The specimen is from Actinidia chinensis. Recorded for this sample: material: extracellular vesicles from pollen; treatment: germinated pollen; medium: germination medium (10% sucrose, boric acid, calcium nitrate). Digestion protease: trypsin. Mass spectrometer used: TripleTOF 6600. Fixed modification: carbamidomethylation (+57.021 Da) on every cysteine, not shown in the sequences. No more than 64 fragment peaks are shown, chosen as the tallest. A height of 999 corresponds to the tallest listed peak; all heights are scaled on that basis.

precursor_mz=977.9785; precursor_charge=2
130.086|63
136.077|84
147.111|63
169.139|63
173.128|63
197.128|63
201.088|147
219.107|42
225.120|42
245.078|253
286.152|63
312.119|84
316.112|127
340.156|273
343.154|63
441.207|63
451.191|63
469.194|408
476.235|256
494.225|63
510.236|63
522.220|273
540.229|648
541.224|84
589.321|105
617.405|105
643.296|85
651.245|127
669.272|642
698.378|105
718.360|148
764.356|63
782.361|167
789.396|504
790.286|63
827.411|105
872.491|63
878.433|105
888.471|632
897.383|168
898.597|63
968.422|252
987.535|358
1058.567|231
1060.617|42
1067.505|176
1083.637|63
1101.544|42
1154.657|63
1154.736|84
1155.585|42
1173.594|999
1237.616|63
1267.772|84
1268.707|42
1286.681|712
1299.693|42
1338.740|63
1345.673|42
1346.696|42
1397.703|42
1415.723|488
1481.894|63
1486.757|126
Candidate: (pyro)-QLDEAEIDAVVAEIEAEK [firm, 99%]
Mods: cyclisation to pyroglutamate on the N-terminus
Theoretical neutral mass: 1953.9419 Da
Precursor error: +0.3 ppm
Explained intensity: 79%
Source protein: Proteasome subunit alpha type (CEY00_Acc01080, A0A2R6S2S7)
Protein positions: 218-235
Species: Actinidia chinensis
Order not fixed by the main ion series: Q1-L2, E15-E17
Fragment matches: {"y1 +K": 147.111, "y4 +EAE": 476.235, "y5 +I": 589.321, "y6 +E": 718.360, "y7 +A": 789.396, "y8 +V": 888.471, "y9 +V": 987.535, "y10 +A": 1058.567, "y11 +D": 1173.594, "y12 +I": 1286.681, "y13 +E": 1415.723, "y14 +A": 1486.757, "b2 +(pyro)-QL": 225.120, "b3 +D": 340.156, "b4 +E": 469.194, "b5 +A": 540.229, "b6 +E": 669.272, "b7 +I": 782.361, "b8 +D": 897.383, "b9 +A": 968.422, "b10 +V": 1067.505, "b12 +VA": 1237.616, "y1-NH3": 130.086, "y11-H2O": 1155.585, "y13-H2O": 1397.703, "b5-H2O": 522.220, "b7-H2O": 764.356, "a2": 197.128, "EA internal": 201.088, "DE internal": 245.078, "DEA internal": 316.112}